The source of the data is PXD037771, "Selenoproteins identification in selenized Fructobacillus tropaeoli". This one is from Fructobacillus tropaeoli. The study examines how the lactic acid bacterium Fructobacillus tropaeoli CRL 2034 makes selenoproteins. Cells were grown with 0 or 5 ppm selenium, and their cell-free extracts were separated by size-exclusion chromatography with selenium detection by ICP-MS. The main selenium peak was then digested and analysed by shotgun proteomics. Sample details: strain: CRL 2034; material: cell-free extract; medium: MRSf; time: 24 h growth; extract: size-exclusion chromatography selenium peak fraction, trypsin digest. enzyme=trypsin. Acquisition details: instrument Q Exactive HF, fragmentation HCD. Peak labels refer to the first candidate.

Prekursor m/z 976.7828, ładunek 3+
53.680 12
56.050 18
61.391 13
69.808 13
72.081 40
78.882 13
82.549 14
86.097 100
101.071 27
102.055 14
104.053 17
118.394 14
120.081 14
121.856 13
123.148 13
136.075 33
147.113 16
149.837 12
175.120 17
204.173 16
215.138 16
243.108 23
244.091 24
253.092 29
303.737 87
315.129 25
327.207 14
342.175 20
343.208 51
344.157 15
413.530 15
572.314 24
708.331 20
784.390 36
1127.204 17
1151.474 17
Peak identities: y1 175.120, y3 343.208, y5 572.314, y7 784.390, b2 253.092, b6 708.331, internal NE 244.091, internal ANE 315.129, imm V 72.081, imm L/I 86.097, imm Q 101.071, imm E 102.055, imm M 104.053, imm Y 136.075
Peptide matches:
1. DHQEVVEYANEAMTDLGIEPDTQPAR (prob. 60%)
2. none of these (prob. 40%)